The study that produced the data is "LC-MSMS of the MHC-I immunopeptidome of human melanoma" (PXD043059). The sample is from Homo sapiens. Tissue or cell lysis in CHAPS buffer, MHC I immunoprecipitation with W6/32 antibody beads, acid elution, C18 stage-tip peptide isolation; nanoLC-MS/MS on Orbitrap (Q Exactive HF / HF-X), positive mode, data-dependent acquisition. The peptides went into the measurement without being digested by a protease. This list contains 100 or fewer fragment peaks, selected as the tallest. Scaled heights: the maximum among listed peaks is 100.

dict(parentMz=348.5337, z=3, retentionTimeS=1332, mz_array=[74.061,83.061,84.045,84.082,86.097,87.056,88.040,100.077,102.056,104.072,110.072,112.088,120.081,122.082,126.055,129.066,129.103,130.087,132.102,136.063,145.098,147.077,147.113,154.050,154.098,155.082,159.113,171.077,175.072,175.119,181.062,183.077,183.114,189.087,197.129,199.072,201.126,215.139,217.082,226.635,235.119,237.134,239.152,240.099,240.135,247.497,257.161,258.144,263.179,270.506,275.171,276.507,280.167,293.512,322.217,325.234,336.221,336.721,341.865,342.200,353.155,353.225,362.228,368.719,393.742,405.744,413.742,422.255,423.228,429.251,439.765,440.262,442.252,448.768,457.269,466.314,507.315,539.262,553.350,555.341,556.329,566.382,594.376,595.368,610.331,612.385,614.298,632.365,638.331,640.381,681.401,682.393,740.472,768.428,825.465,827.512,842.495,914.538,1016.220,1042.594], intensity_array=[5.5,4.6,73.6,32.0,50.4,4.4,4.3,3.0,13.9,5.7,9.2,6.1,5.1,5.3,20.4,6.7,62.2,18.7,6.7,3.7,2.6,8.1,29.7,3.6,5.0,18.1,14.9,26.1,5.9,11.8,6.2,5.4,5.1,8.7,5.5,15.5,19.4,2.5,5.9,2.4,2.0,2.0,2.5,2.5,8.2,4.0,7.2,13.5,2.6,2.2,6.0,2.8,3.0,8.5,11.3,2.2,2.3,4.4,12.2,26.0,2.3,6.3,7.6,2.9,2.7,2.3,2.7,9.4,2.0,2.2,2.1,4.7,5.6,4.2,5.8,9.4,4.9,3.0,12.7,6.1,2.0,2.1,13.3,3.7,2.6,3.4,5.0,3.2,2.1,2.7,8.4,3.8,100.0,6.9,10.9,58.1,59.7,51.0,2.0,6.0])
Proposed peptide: ESSPRVIQK
Estimated probability: 0.99
PTMs: none | Elemental formula: C44H78N14O15 | Theoretical neutral mass: 1042.5771 Da | Mass error: +2.1 ppm | Matched intensity: 56% | Backbone bonds with an ion: 6 of 8 | Protein match: StAR-related lipid transfer protein 13 (STARD13, Q9Y3M8) | Protein positions: 827-835 | Protein's organism: Homo sapiens | Order not fixed by the main ion series: R5-I7
Annotation:
- 147.113: y1
- 74.061: y1^2
- 275.171: y2
- 322.217: y5^2
- 740.472: y6
- 247.497: y6^3
- 827.512: y7
- 276.507: y7^3
- 914.538: y8
- 217.082: b2
- 129.103: y1-H2O
- 130.087: y1-NH3
- 257.161: y2-H2O
- 258.144: y2-NH3
- 362.228: y6-NH3^2
- 405.744: y7-NH3^2
- 448.768: y8-H2O^2
- 199.072: b2-H2O
- 539.262: b5-H2O
- 638.331: b6-H2O
- 102.056: a1
- 189.087: a2
- 440.262: int. SPRV
- 466.314: int. PRVI
- 594.376: int. PRVIQ
- 84.045: immonium E-H2O
- 84.082: immonium K-NH3
- 86.097: immonium L/I
- 112.088: immonium R-NH3